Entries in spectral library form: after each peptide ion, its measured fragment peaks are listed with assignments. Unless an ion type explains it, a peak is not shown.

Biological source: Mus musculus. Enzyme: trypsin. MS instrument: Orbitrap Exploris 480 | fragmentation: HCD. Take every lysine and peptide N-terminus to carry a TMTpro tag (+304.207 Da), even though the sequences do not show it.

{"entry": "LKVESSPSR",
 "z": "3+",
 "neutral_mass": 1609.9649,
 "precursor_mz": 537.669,
 "mz": [158.094,175.120,305.216,342.180,359.206,418.302,425.807,475.342,533.271,539.863,583.380,626.897,662.315,761.385],
 "intensity": [21,100,55,45,23,84,29,25,77,44,18,25,20,29],
 "label": ["y1-NH3","y1","tag ion","y3-NH3","y3","b1","b2++","b3++","y5","b4++","b5++","b6++","y6","y7"]}
P(correct): 99%

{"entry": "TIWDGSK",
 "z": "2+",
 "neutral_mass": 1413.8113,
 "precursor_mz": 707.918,
 "mz": [159.093,305.216,378.270,406.265,451.323,491.355,501.339,519.350,538.355,595.378,677.435,692.393,698.912,705.430,710.405,820.458,877.481,896.486,936.519,964.513,991.563,1009.570],
 "intensity": [6,21,11,61,27,9,8,46,12,100,13,3,4,19,43,65,9,38,3,8,3,19],
 "label": ["immonium W","tag ion","a1","b1","y1","a2","b2-H2O","b2","y2","y3","a3","y4-H2O","parent-H2O++","b3","y4","b4","b5","y5","a6","b6","y6-H2O","y6"]}
P(correct): 99%

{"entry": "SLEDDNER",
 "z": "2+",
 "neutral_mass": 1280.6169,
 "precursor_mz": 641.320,
 "mz": [158.094,175.120,304.165,392.249,401.180,418.208,505.336,533.235,631.234,632.313,634.378,648.264,749.407,777.306,864.430,978.480],
 "intensity": [9,73,10,10,8,100,9,58,5,8,13,24,19,9,25,9],
 "label": ["y1-NH3","y1","y2","b1","y3-NH3","y3","b2","y4","y5-NH3","parent-H2O++","b3","y5","b4","y6","b5","b6"]}
P(correct): 99%